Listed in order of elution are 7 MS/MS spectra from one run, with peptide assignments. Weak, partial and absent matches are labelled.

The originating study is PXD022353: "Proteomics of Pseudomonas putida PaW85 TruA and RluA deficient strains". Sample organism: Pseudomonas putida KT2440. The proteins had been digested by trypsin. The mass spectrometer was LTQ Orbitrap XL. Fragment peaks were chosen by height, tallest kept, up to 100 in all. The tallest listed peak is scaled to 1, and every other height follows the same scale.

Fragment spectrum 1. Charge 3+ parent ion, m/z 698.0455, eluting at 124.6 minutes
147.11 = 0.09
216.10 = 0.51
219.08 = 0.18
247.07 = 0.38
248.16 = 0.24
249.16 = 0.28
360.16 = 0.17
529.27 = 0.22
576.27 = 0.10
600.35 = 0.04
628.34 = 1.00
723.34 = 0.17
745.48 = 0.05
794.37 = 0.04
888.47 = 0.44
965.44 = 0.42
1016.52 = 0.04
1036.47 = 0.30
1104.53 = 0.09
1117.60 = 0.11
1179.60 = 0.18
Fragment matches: [(147.11, "y1"), (248.16, "y2"), (745.48, "y7"), (529.27, "b5"), (628.34, "b6"), (888.47, "b8"), (1104.53, "b10"), (600.35, "a6")]
Ranked matches:
1. RN[Deamidated]GTVVPYTDDKITVAITK (confidence 85%)
Molecular formula: C92H154N24O31 | Precursor error: -3.1 ppm | Share of listed intensity explained: 43% | Backbone bonds with an ion: 7 of 18 | Neutral mass: 2091.115 Da

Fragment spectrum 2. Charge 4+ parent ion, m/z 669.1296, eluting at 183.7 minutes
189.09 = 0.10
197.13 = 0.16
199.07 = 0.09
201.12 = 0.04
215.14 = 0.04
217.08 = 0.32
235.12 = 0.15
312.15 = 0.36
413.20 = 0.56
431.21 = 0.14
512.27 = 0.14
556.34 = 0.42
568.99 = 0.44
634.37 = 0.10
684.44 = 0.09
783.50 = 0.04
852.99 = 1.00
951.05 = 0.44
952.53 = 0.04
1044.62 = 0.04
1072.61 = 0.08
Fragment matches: [(556.34, "y5"), (684.44, "y6"), (783.50, "y7"), (1044.62, "y9"), (852.99, "y15^2+"), (568.99, "y15^3+"), (951.05, "y17^2+"), (634.37, "y17^3+"), (1072.61, "y20^2+"), (217.08, "b2"), (431.21, "b4"), (201.12, "y2-17"), (199.07, "b2-18"), (312.15, "b3-18"), (413.20, "b4-18"), (512.27, "b5-18"), (189.09, "a2"), (197.13, "internal PV"), (215.14, "internal TL"), (235.12, "internal PH")]
Ranked matches:
1. DTLTVAATPVPHAEILNFVKPQLAK (confidence 90%)
Molecular formula: C123H201N31O35 | Precursor error: -0.3 ppm | Share of listed intensity explained: 99% | Backbone bonds with an ion: 9 of 24 | Neutral mass: 2672.489 Da | Cleavage: one end was not made by the enzyme

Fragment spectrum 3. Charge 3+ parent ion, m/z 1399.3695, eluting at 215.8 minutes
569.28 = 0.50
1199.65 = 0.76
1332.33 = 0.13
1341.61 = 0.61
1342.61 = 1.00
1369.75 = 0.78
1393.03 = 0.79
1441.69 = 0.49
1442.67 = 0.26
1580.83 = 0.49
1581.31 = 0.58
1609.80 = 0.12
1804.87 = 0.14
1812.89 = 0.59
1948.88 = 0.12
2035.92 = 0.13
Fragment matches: [(1199.65, "y11"), (1369.75, "y13"), (1581.31, "y29^2+"), (1812.89, "y34^2+"), (1332.33, "y38^3+"), (1609.80, "b16"), (1393.03, "prec-18^3+")]
Ranked matches:
1. TVAGEIGSSTMPHKVNPIDFEN[Deamidated]SEGNLGIANALFQHLASK isolated at M+1 (confidence 25%)
2. TVAGEIGSSTMPHKVNPIDFENSEGNLGIANALFQHLASK isolated at M+2 (confidence 20%)
3. TVAGEIGSSTMPHKVNPIDFENSEGN[Deamidated]LGIANALFQHLASK isolated at M+1 (confidence 15%)
Neutral mass: 4195.087 Da (M+1 peak)

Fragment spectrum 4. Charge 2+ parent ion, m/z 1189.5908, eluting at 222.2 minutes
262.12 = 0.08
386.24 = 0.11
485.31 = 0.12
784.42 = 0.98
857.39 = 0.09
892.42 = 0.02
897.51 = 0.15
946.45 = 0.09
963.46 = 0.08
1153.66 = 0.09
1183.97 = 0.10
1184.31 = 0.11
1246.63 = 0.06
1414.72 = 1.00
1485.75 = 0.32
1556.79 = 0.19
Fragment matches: [(784.42, "y7"), (897.51, "y8"), (1246.63, "y11"), (1414.72, "y13"), (1485.75, "y14"), (1556.79, "y15"), (262.12, "b2"), (892.42, "b8"), (963.46, "b9")]
Ranked matches:
1. FNLSMDLAAPASFDLPPDQLSK isolated at M+1 (confidence 90%)
Molecular formula: C107H165N25O34S | Share of listed intensity explained: 80% | Backbone bonds with an ion: 7 of 21 | Neutral mass: 2377.167 Da (M+1 peak)

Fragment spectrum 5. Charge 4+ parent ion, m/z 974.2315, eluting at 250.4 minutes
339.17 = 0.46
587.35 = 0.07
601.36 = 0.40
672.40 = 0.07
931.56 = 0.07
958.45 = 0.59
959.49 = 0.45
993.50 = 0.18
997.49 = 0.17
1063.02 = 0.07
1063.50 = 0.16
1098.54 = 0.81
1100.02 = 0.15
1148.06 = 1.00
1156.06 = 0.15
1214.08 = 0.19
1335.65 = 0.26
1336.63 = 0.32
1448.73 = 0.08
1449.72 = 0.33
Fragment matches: [(601.36, "y6"), (672.40, "y7"), (1449.72, "y14"), (997.49, "b18^2+"), (1063.02, "b19^2+"), (1098.54, "b20^2+"), (1148.06, "b21^2+")]
Ranked matches:
1. DLAFKDGVIPAAQIHQC[Carbamidomethyl]EMAVM[Oxidation]ADNFAC[Carbamidomethyl]VAPTASLI isolated at M+3 (confidence 50%)
2. DLAFKDGVIPAAQIHQC[Carbamidomethyl]EM[Oxidation]AVMADNFAC[Carbamidomethyl]VAPTASLI isolated at M+3 (confidence 5%)
Neutral mass: 3892.897 Da (M+3 peak)

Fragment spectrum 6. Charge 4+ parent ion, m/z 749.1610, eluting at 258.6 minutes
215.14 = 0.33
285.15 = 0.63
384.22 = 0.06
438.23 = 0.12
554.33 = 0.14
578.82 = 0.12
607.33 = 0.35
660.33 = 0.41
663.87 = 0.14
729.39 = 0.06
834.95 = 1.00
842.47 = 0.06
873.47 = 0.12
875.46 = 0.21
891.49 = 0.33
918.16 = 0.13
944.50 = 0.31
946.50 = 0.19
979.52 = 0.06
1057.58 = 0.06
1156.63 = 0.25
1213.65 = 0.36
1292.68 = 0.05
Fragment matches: [(660.33, "y6"), (875.46, "y8"), (438.23, "y8^2+"), (946.50, "y9"), (1156.63, "y11"), (578.82, "y11^2+"), (1213.65, "y12"), (607.33, "y12^2+"), (663.87, "y13^2+"), (834.95, "y17^2+"), (891.49, "y18^2+"), (285.15, "b3"), (384.22, "b4"), (554.33, "b6")]
Ranked matches:
1. GNLVAVISDGTAILGLGDLGPLASKPVMEGK isolated at M+1 (confidence 90%)
Molecular formula: C132H226N34O42S | Share of listed intensity explained: 78% | Backbone bonds with an ion: 11 of 30 | Neutral mass: 2992.615 Da (M+1 peak)

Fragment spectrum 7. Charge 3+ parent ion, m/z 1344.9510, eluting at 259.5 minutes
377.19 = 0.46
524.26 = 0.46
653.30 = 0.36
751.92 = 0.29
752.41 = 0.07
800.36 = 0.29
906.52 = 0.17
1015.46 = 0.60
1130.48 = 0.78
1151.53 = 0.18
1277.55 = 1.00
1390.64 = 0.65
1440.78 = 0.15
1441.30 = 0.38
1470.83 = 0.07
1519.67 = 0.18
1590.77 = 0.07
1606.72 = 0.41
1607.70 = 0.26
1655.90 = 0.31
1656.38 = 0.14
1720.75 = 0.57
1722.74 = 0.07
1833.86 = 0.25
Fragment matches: [(377.19, "y3"), (524.26, "y4"), (653.30, "y5"), (800.36, "y6"), (1015.46, "y8"), (1130.48, "y9"), (1277.55, "y10"), (1390.64, "y11"), (1519.67, "y12"), (1606.72, "y13"), (1720.75, "y14"), (1833.86, "y15"), (1151.53, "b11"), (1590.77, "b15")]
Ranked matches:
1. SQAYAESITEAILNVFDC[Carbamidomethyl]WLNSELFDSQFEFAMR isolated at M+1 (confidence 80%)
2. SQAYAESITEAILN[Deamidated]VFDC[Carbamidomethyl]WLNSELFDSQFEFAMR (confidence 10%)
Neutral mass: 4031.831 Da (M+1 peak)